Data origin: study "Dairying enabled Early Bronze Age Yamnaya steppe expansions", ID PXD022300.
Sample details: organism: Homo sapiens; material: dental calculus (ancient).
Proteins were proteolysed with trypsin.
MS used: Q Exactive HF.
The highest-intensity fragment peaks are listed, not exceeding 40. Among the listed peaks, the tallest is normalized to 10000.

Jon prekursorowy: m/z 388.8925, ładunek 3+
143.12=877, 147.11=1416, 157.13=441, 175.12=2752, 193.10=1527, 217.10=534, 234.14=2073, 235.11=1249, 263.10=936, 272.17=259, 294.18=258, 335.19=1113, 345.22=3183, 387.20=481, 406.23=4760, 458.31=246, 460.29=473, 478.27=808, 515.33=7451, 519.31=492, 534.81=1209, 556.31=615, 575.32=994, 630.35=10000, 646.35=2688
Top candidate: KLFADAIATSK (99%)
Elemental formula: C53H89N13O16 | Share of listed intensity explained: 30% | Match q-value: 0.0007 | Residues whose order the peaks leave open: K1-A4
Assignments:
143.12=877 ?, 147.11=1416 y1, 157.13=441 ?, 175.12=2752 ?, 193.10=1527 ?, 217.10=534 ?, 234.14=2073 y2, 235.11=1249 ?, 263.10=936 ?, 272.17=259 ?, 294.18=258 ?, 335.19=1113 y3, 345.22=3183 ?, 387.20=481 ?, 406.23=4760 y4, 458.31=246 ?, 460.29=473 b4, 478.27=808 ?, 515.33=7451 ?, 519.31=492 y5, 534.81=1209 ?, 556.31=615 ?, 575.32=994 b5, 630.35=10000 ?, 646.35=2688 b6
Likely interfering peptide: FDGLAVR [z=2] - 175.12 y1, 263.10 b2, 345.22 y3, 458.31 y4, 515.33 y5, 630.35 y6